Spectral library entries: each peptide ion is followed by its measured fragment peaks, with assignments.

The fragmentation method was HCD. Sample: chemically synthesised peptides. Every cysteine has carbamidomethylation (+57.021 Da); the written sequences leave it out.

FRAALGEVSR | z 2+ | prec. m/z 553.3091
147.1127/12
159.0767/16 (internal GE-CO)
165.0691/11
175.1191/39 (y1)
185.1645/11
187.0714/26 (internal GE)
207.1130/20
245.1245/22 (y2-NH3)
276.1016/25
276.1671/22
287.1500/27 (b2-NH3)
304.1768/34 (b2)
361.2195/47 (y3)
389.1832/23
465.7619/12
521.7813/27
531.7834/13
535.2842/16
535.7908/50
543.7908/21
544.3062/79 (precursor-H2O++)
544.7421/13
544.7993/100 (precursor-NH3++)
547.2886/18 (y5)
549.6882/14
556.9684/14
619.3088/24
718.3712/46
731.4037/12 (y7)
745.3990/50 (b7)
774.4614/14
791.3837/18
802.4439/66 (y8)
803.4373/15
831.4554/33
844.4656/20 (b8)
870.3708/13
892.3942/13
920.4257/29
931.5072/22 (b9)
Reliability: almost certain, 99%

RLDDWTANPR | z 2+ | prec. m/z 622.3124
112.0871/2 (imm. R-NH3)
155.6375/4
155.6457/2
157.1088/4 (y1-H2O)
175.1195/4 (y1)
255.1454/17 (y2-NH3)
270.1935/3 (b2)
272.1719/10 (y2)
352.1622/1
369.1900/4 (y3-NH3)
385.2201/31 (b3)
386.2186/4 (y3)
403.2279/3
428.2613/2
483.2187/3 (b4-NH3)
500.2470/84 (b4)
558.2980/2 (y5)
592.7928/6
599.8043/3
600.3024/10
605.2930/5
605.7805/2
613.3091/17 (precursor-H2O++)
613.8019/100 (precursor-NH3++)
617.9307/2
617.9967/2
620.1903/1
626.6747/2
626.7429/2
744.3802/77 (y6)
787.3646/3
841.3832/2 (b7-NH3)
858.4072/4 (b7)
859.4086/23 (y7)
955.4276/2 (b8-NH3)
972.4559/17 (b8)
974.4288/3 (y8)
1069.5087/2 (b9)
1087.5245/6 (y9)
1184.5651/3
Reliability: almost certain, 99%